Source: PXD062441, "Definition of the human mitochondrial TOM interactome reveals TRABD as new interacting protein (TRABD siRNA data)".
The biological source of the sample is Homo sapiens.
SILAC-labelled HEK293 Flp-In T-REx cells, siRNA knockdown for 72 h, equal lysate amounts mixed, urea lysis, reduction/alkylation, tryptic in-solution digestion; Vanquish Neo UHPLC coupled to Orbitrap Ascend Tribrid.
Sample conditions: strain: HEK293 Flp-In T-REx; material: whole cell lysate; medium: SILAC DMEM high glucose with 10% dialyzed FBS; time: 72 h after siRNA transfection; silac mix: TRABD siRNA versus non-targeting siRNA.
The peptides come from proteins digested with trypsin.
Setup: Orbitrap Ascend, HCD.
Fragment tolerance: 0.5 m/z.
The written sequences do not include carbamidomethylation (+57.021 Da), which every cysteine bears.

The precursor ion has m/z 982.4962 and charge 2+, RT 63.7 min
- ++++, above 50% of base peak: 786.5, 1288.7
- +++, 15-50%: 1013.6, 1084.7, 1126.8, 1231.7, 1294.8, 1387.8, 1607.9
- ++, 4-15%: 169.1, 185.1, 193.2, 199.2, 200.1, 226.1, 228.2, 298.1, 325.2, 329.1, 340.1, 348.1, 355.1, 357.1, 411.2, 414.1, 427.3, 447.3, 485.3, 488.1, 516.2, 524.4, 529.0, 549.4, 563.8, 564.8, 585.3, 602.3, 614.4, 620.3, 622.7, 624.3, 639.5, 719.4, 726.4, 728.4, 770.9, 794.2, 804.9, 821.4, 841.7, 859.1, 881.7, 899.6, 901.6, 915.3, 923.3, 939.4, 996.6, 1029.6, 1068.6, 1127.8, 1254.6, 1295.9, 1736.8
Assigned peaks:
185.1  y1
348.1  y2
447.3  y3
786.5  y6
899.6  y7
1013.6  y8
1084.7  y9
1231.7  y10
1288.7  y11
1387.8  y12
1607.9  y14
1736.8  y15
228.2  b2
357.1  b3
414.1  b4
996.6  y8-NH3
340.1  b3-NH3
200.1  a2
549.4  a5
Proposed sequence: NLEGYVGFANLPNQVYR[+10.0083]
Estimated confidence: high
Elemental formula: C83[13C]6H132N20[15N]4O26
Mass error: -2.5 ppm
Explained intensity: 52%
Protein match: Septin-7 (SEPTIN7, Q16181)
Location: 26-42
Order not shown by the fragments: N1-L2, P12-Q14